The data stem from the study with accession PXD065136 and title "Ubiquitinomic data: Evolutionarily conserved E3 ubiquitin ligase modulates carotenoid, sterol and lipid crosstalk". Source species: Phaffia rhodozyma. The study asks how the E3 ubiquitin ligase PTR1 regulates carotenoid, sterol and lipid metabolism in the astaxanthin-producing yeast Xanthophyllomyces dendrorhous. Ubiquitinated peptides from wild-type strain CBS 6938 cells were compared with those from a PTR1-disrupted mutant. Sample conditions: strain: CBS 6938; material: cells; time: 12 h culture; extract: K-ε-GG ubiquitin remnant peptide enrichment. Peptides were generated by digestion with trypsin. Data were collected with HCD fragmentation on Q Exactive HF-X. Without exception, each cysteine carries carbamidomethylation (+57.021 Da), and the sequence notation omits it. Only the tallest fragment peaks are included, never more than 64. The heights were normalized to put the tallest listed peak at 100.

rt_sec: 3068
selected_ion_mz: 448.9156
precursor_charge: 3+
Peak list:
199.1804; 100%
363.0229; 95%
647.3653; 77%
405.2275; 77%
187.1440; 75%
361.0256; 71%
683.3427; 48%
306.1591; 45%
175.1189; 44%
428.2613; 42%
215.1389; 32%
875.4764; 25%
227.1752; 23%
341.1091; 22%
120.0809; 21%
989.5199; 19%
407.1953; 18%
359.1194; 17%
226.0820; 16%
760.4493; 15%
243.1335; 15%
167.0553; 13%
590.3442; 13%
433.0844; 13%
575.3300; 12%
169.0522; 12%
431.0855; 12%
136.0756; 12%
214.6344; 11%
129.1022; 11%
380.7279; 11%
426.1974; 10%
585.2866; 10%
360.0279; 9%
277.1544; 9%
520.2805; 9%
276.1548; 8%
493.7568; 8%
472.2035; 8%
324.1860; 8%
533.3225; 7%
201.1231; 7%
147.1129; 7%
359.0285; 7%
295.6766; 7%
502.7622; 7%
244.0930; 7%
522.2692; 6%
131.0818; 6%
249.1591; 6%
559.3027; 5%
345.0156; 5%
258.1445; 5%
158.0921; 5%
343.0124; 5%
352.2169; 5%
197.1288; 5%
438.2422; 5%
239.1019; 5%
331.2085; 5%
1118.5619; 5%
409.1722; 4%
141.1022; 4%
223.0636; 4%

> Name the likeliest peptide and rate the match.
LIENDIK[+114.0429]VMR [99%]

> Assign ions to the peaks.
ion	m/z
y1-NH3	158.0921
y1	175.1189
a2	199.1804
b2	227.1752
y2	306.1591
y4++	324.1860
internal END-H2O	341.1091
internal END	359.1194
y5++	380.7279
y3	405.2275
y6++	438.2422
internal IEND	472.2035
b5	585.2866
y4	647.3653
y5	760.4493
y6	875.4764
y7	989.5199
y8	1118.5619

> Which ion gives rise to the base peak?
That peak, m/z 199.1804, is a2: the first 2 residues (LI), charge 1+, minus CO.